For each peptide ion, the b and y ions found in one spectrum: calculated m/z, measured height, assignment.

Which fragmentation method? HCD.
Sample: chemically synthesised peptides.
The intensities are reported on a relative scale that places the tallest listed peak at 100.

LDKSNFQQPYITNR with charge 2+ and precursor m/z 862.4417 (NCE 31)
175.119	11 = y1
229.118	2 = b2
289.162	7 = y2
357.213	6 = b3
390.210	27 = y3
444.245	8 = b4
503.294	9 = y4
558.288	7 = b5
666.357	6 = y5
705.357	10 = b6
748.386	30 = y12²⁺
763.410	100 = y6
805.900	10 = y13²⁺
833.415	8 = b7
891.468	32 = y7
961.474	15 = b8
1019.527	36 = y8
1166.595	25 = y9
1221.590	3 = b10
1280.638	21 = y10
1334.674	4 = b11
1367.670	35 = y11
1495.765	2 = y12

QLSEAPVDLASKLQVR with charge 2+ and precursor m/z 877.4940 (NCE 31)
175.119	6 = y1
242.150	17 = b2
274.187	3 = y2
329.182	4 = b3
402.246	5 = y3
457.793	1 = y8²⁺
458.225	7 = b4
515.330	7 = y4
529.262	12 = b5
613.367	35 = y11²⁺
626.314	1 = b6
643.425	4 = y5
648.885	14 = y12²⁺
713.407	4 = y13²⁺
725.383	1 = b7
730.457	10 = y6
756.923	17 = y14²⁺
801.494	13 = y7
813.465	5 = y15²⁺
840.410	2 = b8
914.578	18 = y8
1029.605	16 = y9
1128.674	6 = y10
1225.726	100 = y11
1296.763	18 = y12
1425.806	6 = y13
1512.838	19 = y14
1579.869	1 = b15

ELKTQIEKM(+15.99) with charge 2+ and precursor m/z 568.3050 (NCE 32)
166.053	100 = y1
243.134	5 = b2
294.148	24 = y2
371.229	6 = b3
423.191	13 = y3
447.242	19 = y7²⁺
472.277	5 = b4
485.782	2 = b8²⁺
503.784	8 = y8²⁺
600.335	13 = b5
664.333	8 = y5
713.419	16 = b6
765.381	27 = y6
842.462	17 = b7
893.476	12 = y7

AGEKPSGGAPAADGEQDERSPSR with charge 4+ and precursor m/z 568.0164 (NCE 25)
129.066	2 = b2
342.669	2 = b8²⁺
366.193	5 = y6²⁺
378.188	5 = b9²⁺
426.714	4 = b10²⁺
462.233	3 = b11²⁺
505.566	100 = y14³⁺
529.245	3 = y15³⁺
548.252	2 = y16³⁺
555.265	2 = b13²⁺
580.768	9 = y10²⁺
628.621	1 = y19³⁺
638.282	13 = y11²⁺
673.800	23 = y12²⁺
684.331	9 = b8
709.319	12 = y13²⁺
755.368	38 = b9
757.845	26 = y14²⁺

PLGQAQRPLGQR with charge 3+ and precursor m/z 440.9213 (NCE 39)
175.119	24 = y1
211.144	9 = b2
268.166	2 = b3
285.672	2 = y5²⁺
303.178	1 = y2
360.199	8 = y3
363.722	2 = y6²⁺
376.214	1 = b7²⁺
396.224	3 = b4
427.751	3 = y7²⁺
463.270	9 = y8²⁺
473.283	3 = y4
527.299	6 = y9²⁺
555.810	100 = y10²⁺
570.336	38 = y5
595.320	1 = b6
612.352	78 = y11²⁺
751.421	2 = b7
848.474	1 = b8
925.533	1 = y8

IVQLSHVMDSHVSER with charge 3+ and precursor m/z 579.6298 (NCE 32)
175.119	53 = y1
213.160	55 = b2
314.164	17 = y5²⁺
341.218	42 = b3
357.680	61 = y6²⁺
391.194	42 = y3
490.262	57 = y4
598.777	48 = y10²⁺
627.321	17 = y5
642.294	99 = y11²⁺
698.836	74 = y12²⁺
714.353	49 = y6
762.865	100 = y13²⁺
812.399	79 = y14²⁺
829.380	33 = y7
960.420	86 = y8
1059.489	59 = y9
1283.580	19 = y11

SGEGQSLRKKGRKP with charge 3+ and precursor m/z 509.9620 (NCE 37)
116.071	3 = y1
145.061	26 = b2
274.103	4 = b3
457.288	8 = y4
491.835	6 = y8²⁺
535.351	25 = y9²⁺
585.383	3 = y5
599.381	15 = y10²⁺
627.891	100 = y11²⁺
692.413	44 = y12²⁺
720.923	45 = y13²⁺

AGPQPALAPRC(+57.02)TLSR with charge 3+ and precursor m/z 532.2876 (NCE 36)
129.066	1 = b2
175.119	4 = y1
226.119	17 = b3
354.177	1 = b4
445.237	3 = y7²⁺
480.756	3 = y8²⁺
537.298	3 = y9²⁺
572.816	6 = y10²⁺
621.343	100 = y11²⁺
636.313	1 = y5
685.372	7 = y12²⁺
733.898	4 = y13²⁺
762.409	2 = y14²⁺

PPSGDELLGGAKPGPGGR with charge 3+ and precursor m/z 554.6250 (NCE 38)
175.119	21 = y1
193.611	3 = y4²⁺
195.113	3 = b2
270.648	9 = y6²⁺
282.145	4 = b3
289.162	2 = y3
334.696	2 = y7²⁺
386.215	7 = y4
427.236	2 = y10²⁺
443.236	14 = y5
454.193	8 = b5
483.778	4 = y11²⁺
540.289	100 = y6
583.236	10 = b6
690.865	4 = y15²⁺
696.320	16 = b7
734.381	10 = y16²⁺
782.908	6 = y17²⁺
796.442	6 = y9
809.404	3 = b8
853.464	24 = y10
994.484	3 = b11

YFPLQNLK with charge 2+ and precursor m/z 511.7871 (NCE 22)
147.113	1 = y1
260.197	1 = y2
311.139	37 = b2
356.721	95 = y6²⁺
374.240	1 = y3
408.192	1 = b3
430.255	5 = y7²⁺
502.298	2 = y4
521.276	1 = b4
615.382	2 = y5
649.334	1 = b5
712.435	100 = y6
859.504	1 = y7
876.461	1 = b7